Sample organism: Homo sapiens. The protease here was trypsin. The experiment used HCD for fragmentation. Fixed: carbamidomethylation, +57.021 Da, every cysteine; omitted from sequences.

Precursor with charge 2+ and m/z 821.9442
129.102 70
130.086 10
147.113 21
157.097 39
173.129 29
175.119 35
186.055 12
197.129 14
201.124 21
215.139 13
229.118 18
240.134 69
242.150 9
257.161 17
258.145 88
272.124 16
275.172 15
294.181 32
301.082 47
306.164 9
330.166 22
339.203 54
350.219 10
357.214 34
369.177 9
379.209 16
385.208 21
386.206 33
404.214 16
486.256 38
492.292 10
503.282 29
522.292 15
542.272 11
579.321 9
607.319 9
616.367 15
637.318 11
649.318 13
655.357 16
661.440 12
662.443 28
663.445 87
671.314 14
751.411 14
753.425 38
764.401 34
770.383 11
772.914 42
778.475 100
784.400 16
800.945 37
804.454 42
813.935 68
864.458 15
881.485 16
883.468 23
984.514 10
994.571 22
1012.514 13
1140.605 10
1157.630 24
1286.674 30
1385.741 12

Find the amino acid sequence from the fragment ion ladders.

For the precursor at m/z 821.9442 in charge state 2+, the neutral mass is 1641.874 Da.

Beginning at water plus a proton (19.018), read the y ions from the C-terminus:
y1 147.113: +128.095 = K
y2 275.172: +128.059 = Q
y3 404.214: +129.042 = E
y4 503.282: +99.068 = V
y5 616.367: +113.085 = L/I
y6 753.425: +137.058 = H
y7 881.485: +128.060 = Q
y8 994.571: +113.086 = L/I
y9 1157.630: +163.059 = Y
y10 1286.674: +129.044 = E
y11 1385.741: +99.067 = V
Subtract the last y ion from the whole peptide (MH+): 257.14 = possibly E + K, or R + T (order not shown)

b series (read from the N-terminus; start 1.007, a proton):
b? 157.097: +156.090 = possibly R, or G + V (order not shown)
b? 258.145: +101.048 = T
b? 357.214: +99.069 = V
b? 486.256: +129.042 = E
b? 649.318: +163.062 = Y
b? 1140.605: +491.287 = a gap of unknown composition

That gives <156.090>TVEYLQHLVEQK; these steps do not settle the rest. L is written for L/I.

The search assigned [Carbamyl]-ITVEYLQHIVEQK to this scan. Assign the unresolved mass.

156.090 Da is [Carbamyl]-I, whose residues add up to 156.090.
The whole peptide comes to 1641.873 Da, against 1641.874 measured.

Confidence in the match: 99%
Fragment assignments: 129.102 = a1, 130.086 = y1-17, 147.113 = y1, 157.097 = b1, 173.129 = int. TV-28, 201.124 = int. TV, 229.118 = int. VE, 240.134 = b2-18, 242.150 = int. LQ, 257.161 = y2-18, 258.145 = b2, 275.172 = y2, 330.166 = int. TVE, 339.203 = b3-18, 350.219 = int. HIV, 357.214 = b3, 379.209 = int. LQH, 386.206 = y3-18, 404.214 = y3, 486.256 = b4, 492.292 = int. LQHI, 503.282 = y4, 542.272 = int. YLQH, 579.321 = y9(2+), 616.367 = y5, 649.318 = b5, 753.425 = y6, 864.458 = y7-17, 881.485 = y7, 994.571 = y8, 1140.605 = b9, 1157.630 = y9, 1286.674 = y10, 1385.741 = y11